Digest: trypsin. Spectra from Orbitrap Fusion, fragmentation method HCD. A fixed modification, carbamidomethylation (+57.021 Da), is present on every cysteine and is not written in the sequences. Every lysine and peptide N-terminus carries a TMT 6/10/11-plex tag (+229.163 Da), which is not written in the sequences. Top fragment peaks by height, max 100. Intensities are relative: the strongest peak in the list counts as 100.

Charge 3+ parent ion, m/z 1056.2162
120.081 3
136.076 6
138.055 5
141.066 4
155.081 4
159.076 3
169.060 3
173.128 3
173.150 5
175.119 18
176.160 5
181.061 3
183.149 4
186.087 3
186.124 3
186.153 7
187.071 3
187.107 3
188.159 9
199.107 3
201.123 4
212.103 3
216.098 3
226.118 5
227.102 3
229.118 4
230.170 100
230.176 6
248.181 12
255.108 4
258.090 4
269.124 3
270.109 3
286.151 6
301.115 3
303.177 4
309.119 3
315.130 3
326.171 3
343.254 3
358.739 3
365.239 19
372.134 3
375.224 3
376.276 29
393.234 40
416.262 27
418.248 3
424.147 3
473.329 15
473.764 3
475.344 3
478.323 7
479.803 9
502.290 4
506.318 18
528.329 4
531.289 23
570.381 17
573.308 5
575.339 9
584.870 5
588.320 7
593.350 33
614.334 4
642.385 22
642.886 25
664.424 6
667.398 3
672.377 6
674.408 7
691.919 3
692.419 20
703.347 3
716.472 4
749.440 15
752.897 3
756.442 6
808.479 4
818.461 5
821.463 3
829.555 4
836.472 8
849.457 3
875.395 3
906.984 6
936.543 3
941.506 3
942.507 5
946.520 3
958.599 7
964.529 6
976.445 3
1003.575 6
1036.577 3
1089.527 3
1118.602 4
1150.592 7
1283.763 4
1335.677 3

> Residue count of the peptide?
A total of 25 residues.

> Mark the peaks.
175.119 (y1) | 303.177 (y2) | 416.262 (y3) | 531.289 (y4) | 1003.575 (y6) | 502.290 (y6++) | 1118.602 (y7) | 752.897 (y11++) | 393.234 (b1) | 506.318 (b2) | 593.350 (b3) | 692.419 (b4) | 749.440 (b5) | 836.472 (b6) | 964.529 (b7) | 1150.592 (b9) | 1335.677 (b11) | 286.151 (y2-NH3) | 575.339 (b3-H2O) | 674.408 (b4-H2O) | 818.461 (b6-H2O) | 946.520 (b7-H2O) | 365.239 (a1) | 478.323 (a2) | 664.424 (a4) | 808.479 (a6) | 301.115 (int DAN) | 315.130 (int QAD) | 588.320 (int DDK) | 703.347 (int DDKD) | 136.076 (immonium Y) | 230.170 (intact tag)

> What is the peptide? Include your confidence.
YISVGSQADANVIDLTGDDKDDLQR 99%

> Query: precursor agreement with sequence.
The calculated value is m/z 1056.2138, and the resulting error is +2.3 ppm.

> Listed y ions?
y1, y2, y3, y4, y6, y7 and y11.

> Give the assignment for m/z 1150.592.
It is b9 at m/z 1150.592: the first 9 residues (YISVGSQAD), charge 1+.